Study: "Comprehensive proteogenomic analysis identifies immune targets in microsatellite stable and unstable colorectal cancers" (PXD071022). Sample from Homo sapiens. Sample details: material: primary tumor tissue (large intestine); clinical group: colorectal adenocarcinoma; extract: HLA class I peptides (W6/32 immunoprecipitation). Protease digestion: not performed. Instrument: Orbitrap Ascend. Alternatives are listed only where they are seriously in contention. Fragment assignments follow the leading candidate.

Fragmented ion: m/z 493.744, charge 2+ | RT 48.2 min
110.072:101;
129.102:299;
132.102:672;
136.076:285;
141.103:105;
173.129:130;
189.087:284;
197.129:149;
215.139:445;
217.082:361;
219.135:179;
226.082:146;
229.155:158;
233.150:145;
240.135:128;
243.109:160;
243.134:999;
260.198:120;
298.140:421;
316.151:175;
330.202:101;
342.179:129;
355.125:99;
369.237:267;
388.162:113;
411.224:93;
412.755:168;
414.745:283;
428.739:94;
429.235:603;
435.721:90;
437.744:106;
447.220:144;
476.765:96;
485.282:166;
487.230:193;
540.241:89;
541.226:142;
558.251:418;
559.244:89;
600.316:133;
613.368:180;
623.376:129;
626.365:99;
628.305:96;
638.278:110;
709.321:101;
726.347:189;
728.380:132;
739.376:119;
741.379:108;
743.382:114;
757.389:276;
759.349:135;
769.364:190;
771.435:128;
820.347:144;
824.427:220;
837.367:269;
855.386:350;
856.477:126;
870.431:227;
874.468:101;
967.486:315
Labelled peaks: 132.102: y1, 189.087: a2, 217.082: b2, 243.109: NQ internal, 243.134: y2-H2O, 298.140: b3-H2O, 316.151: b3, 342.179: VNQ internal, 411.224: y4-H2O, 429.235: y4, 540.241: b5-H2O, 541.226: b5-NH3, 558.251: b5, 638.278: b6-NH3, 709.321: b7-NH3, 726.347: b7, 837.367: b8-H2O, 855.386: b8
Call: SEVNQPAEL
Posterior probability: 99%
Explained intensity: 43% | Bond coverage: 5 of 8 | Protein: Protein transport protein Sec23B (SEC23B, Q15437) | Protein positions: 102-110 | Organism: Homo sapiens | Order not fixed by the main ion series: S1-E2, N4-Q5, P6-A7